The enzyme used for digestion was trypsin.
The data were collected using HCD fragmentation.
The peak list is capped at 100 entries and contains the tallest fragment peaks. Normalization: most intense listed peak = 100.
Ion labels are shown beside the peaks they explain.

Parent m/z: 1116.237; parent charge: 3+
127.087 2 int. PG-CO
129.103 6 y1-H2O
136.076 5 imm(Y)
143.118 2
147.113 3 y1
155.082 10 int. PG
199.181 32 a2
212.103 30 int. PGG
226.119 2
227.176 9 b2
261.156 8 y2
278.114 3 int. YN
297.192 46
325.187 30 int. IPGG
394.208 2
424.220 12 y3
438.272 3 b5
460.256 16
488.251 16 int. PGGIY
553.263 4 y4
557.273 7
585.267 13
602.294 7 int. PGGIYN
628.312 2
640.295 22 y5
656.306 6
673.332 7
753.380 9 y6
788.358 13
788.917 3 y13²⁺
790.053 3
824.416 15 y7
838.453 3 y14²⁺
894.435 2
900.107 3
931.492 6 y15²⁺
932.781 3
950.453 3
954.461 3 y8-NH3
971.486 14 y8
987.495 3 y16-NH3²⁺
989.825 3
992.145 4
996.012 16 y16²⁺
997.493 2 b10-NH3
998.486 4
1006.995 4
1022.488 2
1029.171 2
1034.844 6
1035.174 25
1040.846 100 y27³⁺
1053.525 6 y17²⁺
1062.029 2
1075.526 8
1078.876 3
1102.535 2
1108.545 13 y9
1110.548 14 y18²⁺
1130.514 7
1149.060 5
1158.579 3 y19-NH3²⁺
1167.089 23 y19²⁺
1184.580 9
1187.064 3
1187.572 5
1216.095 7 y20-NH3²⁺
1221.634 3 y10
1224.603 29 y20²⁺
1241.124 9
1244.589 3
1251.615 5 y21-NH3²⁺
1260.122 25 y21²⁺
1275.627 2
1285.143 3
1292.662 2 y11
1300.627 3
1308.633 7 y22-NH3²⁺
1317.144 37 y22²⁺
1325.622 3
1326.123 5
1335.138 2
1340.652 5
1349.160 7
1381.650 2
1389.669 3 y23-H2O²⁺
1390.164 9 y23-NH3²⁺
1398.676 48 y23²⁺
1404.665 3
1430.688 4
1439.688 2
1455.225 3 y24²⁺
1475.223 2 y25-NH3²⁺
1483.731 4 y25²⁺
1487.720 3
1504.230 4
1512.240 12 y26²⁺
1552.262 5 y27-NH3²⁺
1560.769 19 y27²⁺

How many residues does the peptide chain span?
Peptide length = 29 residues.

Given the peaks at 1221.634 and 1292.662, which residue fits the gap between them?
Gap of 71.028 observed, consistent with residue mass 71.037 for alanine (A).

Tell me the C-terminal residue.
Lysine, K.

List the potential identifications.
IIPGGIYNADLNDEWVQRALHFAISEYNK
Match probability: 99%
Could also be: none in contention